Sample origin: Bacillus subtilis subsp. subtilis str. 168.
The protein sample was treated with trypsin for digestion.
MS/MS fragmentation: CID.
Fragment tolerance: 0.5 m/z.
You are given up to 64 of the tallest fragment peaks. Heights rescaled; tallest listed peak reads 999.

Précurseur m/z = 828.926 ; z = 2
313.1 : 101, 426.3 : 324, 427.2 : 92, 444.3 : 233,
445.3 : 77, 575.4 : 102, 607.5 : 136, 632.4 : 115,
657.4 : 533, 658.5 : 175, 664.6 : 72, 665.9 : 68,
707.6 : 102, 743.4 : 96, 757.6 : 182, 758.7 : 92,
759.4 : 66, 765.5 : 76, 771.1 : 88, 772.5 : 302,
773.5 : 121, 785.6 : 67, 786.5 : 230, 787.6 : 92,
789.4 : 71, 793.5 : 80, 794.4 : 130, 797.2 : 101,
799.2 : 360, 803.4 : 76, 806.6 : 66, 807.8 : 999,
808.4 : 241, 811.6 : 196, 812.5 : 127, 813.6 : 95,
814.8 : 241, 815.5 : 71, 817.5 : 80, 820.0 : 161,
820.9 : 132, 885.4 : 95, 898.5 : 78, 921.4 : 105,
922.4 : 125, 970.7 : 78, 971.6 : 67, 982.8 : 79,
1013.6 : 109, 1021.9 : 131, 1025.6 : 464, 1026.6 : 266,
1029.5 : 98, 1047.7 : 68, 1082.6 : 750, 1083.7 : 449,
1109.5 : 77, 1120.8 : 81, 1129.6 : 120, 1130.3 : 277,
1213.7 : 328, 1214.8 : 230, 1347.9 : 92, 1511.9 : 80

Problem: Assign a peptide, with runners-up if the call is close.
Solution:
* (+43.01)-VTSLMGPGVDPHLYK, probability 0.85

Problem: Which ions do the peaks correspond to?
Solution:
b3-H2O	313.1
b4-H2O	426.3
b4-H2O+i	427.2
b4	444.3
b4+i	445.3
b5	575.4
y11²⁺	607.5
b6	632.4
y5	657.4
y5+i	658.5
y13²⁺	707.6
y6	772.5
y6+i	773.5
b8	786.5
b8+i	787.6
precursor-H2O²⁺	820.0
b9	885.4
y9	1025.6
y9+i	1026.6
y10	1082.6
y10+i	1083.7
y11	1213.7
y11+i	1214.8
b13	1347.9

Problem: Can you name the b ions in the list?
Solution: b4, b5, b6, b8, b9 and b13.

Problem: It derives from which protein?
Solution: Manganese-binding lipoprotein MntA (mntA, O34385), residues 55 to 69.

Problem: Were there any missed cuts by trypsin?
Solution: No site was missed.